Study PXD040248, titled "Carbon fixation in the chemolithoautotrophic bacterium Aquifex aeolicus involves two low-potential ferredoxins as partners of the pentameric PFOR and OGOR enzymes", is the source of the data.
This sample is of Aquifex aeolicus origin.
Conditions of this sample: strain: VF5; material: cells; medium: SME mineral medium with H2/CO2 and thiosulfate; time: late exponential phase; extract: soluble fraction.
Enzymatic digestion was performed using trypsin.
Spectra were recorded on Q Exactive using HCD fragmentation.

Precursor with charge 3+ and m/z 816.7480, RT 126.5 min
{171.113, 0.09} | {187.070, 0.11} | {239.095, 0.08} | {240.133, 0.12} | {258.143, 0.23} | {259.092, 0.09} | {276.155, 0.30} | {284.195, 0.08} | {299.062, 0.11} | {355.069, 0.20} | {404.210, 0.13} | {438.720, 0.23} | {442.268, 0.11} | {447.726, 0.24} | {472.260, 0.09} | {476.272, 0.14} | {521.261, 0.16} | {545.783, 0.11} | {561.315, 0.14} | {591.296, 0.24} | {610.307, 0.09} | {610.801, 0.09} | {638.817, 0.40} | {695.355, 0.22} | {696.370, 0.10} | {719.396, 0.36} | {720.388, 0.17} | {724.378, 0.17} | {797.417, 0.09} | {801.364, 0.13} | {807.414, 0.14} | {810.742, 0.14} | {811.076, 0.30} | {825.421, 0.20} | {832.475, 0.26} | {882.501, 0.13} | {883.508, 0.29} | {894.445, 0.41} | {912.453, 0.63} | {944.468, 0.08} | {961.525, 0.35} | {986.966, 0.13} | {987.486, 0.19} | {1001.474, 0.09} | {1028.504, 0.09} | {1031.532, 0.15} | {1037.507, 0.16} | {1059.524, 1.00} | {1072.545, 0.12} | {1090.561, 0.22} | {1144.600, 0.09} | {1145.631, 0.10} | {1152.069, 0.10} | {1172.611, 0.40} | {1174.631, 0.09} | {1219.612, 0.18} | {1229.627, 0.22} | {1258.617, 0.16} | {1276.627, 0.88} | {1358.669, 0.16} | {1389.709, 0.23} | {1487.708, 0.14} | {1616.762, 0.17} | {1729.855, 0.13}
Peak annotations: 171.113 int LG, 187.070 int GE, 258.143 y2-H2O, 259.092 int EE, 276.155 y2, 404.210 b7-H2O^2+, 447.726 b8-H2O^2+, 472.260 y8-H2O^2+, 476.272 y4, 521.261 b9-H2O^2+, 545.783 y9^2+, 561.315 b5, 591.296 y5, 610.307 y10^2+, 638.817 y11^2+, 695.355 y12^2+, 719.396 y6, 724.378 b6, 807.414 b7-H2O, 810.742 precursor-H2O^3+, 811.076 precursor-NH3^3+, 825.421 b7, 832.475 y7, 894.445 b8-H2O, 912.453 b8, 944.468 y16^2+, 961.525 y8, 1028.504 b18-H2O^2+, 1031.532 a9, 1037.507 b18^2+, 1059.524 b9, 1072.545 y9-H2O, 1090.561 y9, 1172.611 b10, 1219.612 y10, 1229.627 b11, 1258.617 y11-H2O, 1276.627 y11, 1358.669 b12, 1389.709 y12, 1487.708 b13, 1616.762 b14, 1729.855 b15
Assignment: RLGFSYTSFLGEEEIKDTVEK, 0.99
Theoretical neutral mass: 2447.2220 Da
Error: +0.1 ppm
Intensity explained: 79%
Protein's organism: Aquifex aeolicus
Measured neutral mass: 2447.222 Da
Order not shown by the fragments: R1-S5, E20-K21